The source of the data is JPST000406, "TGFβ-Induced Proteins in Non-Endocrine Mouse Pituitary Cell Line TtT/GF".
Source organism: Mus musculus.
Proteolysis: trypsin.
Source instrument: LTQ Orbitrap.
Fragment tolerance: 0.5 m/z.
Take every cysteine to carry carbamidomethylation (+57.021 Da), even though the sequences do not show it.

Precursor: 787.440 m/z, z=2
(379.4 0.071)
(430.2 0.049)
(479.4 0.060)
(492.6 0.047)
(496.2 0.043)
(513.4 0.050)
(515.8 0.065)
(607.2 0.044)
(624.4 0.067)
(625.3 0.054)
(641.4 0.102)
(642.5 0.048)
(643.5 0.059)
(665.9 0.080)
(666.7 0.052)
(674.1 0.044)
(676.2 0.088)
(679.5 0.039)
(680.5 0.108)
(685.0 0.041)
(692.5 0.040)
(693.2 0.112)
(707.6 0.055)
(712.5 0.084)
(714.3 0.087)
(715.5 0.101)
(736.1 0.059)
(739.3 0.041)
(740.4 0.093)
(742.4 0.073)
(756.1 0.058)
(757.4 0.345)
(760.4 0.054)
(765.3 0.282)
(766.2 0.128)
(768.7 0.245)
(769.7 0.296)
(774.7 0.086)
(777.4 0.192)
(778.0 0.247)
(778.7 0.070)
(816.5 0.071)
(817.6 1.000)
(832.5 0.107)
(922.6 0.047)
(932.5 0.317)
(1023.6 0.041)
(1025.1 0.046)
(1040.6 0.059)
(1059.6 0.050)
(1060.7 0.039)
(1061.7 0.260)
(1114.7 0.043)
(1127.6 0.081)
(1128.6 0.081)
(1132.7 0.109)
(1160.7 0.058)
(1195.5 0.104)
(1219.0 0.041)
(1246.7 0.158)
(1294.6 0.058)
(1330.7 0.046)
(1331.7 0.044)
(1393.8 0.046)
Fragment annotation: y7 = 817.6, b7 = 757.4, y8 = 932.5, y9 = 1061.7, y11 = 1246.7, y10 = 1132.7, y12++ = 680.5, b11 = 1195.5, b7-NH3 = 740.4, y3 = 379.4, b6-H2O = 624.4, b12 = 1294.6, b5 = 513.4, y4 = 492.6, b13 = 1393.8, y10-H2O = 1114.7, b7-H2O = 739.3
First choice: TLINAEDPPMIVVR(+6.02) [99%]
PTMs: a heavy SILAC label on R14; Molecular formula: C63[13C]6H118N18O21S; Matched intensity: 42%; Backbone bonds with an ion: 10 of 13; Organism: Mus musculus; Residues whose order the peaks leave open: T1-L2, P8-M10